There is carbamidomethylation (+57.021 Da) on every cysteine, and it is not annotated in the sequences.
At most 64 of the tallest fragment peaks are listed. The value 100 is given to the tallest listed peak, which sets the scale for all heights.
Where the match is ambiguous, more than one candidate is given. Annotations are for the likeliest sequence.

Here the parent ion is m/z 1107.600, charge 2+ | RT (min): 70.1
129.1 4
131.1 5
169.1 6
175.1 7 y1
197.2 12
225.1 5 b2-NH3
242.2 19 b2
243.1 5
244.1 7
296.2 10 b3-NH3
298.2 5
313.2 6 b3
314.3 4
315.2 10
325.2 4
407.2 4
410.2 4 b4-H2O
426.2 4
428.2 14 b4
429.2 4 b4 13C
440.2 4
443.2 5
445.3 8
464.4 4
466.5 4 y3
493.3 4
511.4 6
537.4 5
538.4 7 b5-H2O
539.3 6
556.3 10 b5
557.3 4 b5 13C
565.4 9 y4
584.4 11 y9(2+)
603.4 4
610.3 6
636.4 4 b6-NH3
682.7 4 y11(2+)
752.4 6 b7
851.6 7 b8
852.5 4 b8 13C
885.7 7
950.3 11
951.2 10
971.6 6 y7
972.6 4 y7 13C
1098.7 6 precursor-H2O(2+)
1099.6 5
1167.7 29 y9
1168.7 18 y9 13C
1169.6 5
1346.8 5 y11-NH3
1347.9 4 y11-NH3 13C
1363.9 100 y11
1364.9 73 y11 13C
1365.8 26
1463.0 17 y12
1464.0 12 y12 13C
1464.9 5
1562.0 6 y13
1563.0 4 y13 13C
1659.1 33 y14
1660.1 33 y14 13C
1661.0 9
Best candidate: LQADQPVVPVPVYQDVYKR (prob. 99%)
Calculated monoisotopic mass: 2213.1845 Da | Explained intensity: 71% | Cleavages seen: 12 of 18 | From protein: Alveolin domain containing intermediate filament IMC10 (ALV12, A0A125YHT9) | Location: 33-51 | Taxon: Toxoplasma gondii | Stretches of unproven order: L1-Q2, P9-V10, P11-V12, Y13-D15, Y17-K18

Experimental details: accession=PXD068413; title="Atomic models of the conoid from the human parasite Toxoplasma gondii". Organism of origin: Toxoplasma gondii. The proteins underwent trypsin digestion. Data were collected on Orbitrap Eclipse. Fragment masses are of low resolution, good to about 0.5 m/z.